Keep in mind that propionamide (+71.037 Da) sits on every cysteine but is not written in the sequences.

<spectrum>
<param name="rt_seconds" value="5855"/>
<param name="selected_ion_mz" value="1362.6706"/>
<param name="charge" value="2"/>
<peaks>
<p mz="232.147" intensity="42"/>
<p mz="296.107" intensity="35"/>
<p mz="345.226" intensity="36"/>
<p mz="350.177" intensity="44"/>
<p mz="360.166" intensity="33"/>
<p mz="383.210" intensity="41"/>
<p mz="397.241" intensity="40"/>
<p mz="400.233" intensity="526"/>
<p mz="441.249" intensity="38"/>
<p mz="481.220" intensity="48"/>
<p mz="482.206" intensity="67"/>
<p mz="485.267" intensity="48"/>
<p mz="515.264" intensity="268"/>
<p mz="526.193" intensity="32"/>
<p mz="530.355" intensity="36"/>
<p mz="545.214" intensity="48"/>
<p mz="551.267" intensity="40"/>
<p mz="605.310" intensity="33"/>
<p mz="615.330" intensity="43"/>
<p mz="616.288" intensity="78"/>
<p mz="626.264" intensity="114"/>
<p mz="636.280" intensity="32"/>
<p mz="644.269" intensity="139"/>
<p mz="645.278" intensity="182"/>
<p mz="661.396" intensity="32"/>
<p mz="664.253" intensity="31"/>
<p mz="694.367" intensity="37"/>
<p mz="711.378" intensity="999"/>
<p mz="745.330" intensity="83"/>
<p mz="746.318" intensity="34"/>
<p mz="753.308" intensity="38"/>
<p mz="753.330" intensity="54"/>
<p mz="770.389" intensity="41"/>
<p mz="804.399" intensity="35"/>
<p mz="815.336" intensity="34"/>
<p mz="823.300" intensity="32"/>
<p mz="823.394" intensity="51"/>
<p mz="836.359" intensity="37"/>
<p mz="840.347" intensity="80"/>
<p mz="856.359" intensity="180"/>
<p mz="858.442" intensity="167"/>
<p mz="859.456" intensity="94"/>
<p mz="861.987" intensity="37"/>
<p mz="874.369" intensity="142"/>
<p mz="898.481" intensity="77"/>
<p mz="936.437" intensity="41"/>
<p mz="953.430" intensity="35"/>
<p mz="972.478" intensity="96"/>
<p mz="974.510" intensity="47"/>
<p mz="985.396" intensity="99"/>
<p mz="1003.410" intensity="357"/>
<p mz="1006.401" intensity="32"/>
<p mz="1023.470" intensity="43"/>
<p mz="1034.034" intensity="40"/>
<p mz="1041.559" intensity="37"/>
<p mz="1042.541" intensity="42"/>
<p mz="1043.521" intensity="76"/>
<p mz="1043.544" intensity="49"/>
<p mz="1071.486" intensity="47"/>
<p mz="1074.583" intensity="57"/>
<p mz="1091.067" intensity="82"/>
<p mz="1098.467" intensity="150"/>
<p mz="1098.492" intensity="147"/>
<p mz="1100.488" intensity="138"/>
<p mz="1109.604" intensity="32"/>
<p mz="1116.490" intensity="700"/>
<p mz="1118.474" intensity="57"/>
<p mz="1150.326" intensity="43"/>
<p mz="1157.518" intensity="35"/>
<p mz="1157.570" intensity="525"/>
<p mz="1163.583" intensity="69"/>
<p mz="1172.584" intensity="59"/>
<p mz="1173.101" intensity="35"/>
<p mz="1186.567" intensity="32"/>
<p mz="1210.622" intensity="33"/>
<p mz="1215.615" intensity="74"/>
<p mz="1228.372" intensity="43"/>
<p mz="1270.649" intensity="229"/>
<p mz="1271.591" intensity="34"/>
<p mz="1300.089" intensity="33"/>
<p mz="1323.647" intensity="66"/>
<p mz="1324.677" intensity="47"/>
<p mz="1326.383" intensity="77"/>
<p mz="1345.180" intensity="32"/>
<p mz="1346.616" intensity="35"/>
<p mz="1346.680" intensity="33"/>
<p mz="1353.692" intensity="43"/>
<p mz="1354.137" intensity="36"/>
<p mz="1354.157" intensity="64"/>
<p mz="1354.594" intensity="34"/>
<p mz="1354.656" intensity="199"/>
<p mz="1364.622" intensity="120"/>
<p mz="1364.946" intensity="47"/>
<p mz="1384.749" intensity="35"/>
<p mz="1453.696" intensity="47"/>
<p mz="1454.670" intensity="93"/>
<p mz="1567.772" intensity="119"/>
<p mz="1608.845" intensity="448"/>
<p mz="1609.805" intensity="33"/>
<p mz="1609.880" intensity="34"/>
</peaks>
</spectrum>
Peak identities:
383.210  y3-NH3
400.233  y3
515.264  y4
545.214  b4
626.264  b5-H2O
644.269  b5
711.378  y6
745.330  b6
856.359  b7-H2O
858.442  y7
874.369  b7
972.478  y8
985.396  b8-H2O
1003.410  b8
1043.521  y9
1098.492  b9-H2O
1116.490  b9
1157.570  y10
1163.583  y20-NH3++
1215.615  y21++
1270.649  y11
1353.692  p-H2O++
1354.157  p-NH3++
1354.656  p-NH3++ 13C
1454.670  b12
1567.772  b13
1608.845  y14
ID: MYSYVTEELPQLINANFPVDPQR (99%)
Mods: none | Chemical formula: C123H186N30O38S | Calculated monoisotopic mass: 2723.3265 Da | Mass error: +0.1 ppm | Observed mass: 2723.327 Da

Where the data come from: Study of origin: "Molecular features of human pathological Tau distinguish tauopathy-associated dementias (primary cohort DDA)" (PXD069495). The sample was obtained from Homo sapiens. Conditions of this sample: material: cerebral cortex; clinical group: Alzheimer disease; extract: sarkosyl-insoluble fraction. Cleaved with trypsin. Run on timsTOF Pro.